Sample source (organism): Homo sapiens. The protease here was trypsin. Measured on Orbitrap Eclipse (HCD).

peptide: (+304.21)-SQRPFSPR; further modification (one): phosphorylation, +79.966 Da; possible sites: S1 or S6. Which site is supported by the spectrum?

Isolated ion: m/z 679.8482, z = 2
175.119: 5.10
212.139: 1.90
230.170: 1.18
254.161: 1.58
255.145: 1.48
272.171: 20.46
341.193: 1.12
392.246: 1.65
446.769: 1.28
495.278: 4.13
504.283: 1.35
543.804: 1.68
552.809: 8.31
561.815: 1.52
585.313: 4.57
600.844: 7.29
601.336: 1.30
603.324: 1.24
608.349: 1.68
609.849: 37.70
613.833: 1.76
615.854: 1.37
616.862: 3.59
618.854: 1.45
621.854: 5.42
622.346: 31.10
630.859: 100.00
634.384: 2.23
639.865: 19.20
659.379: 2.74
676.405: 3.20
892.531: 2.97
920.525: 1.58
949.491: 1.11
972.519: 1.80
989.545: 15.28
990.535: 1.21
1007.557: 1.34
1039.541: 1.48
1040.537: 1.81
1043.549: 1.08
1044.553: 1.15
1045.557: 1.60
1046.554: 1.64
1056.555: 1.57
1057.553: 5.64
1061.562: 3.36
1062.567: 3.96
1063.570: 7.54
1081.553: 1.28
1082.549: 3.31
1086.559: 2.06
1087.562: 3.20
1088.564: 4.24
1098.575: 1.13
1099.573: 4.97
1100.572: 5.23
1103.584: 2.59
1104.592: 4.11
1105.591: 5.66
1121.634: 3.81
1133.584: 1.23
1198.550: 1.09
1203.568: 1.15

S6 fits b1 at 392.246, b3 at 676.405 and b5 at 920.525; the alternative, S1, fails to. The modification sits at S6, so the peptide is (+304.21)-SQRPFS(+79.97)PR.

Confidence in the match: 99%
Peak labels:
m/z 630.859: p-H3PO4++
m/z 272.171: y2
m/z 989.545: b6-H3PO4
m/z 175.119: y1
m/z 585.313: y5-H3PO4
m/z 495.278: b6-H3PO4++
m/z 676.405: b3
m/z 892.531: a5
m/z 659.379: b3-NH3
m/z 543.804: b7-H3PO4++
m/z 392.246: b1
m/z 254.161: y2-H2O
m/z 920.525: b5
m/z 255.145: y2-NH3
m/z 341.193: y3-H3PO4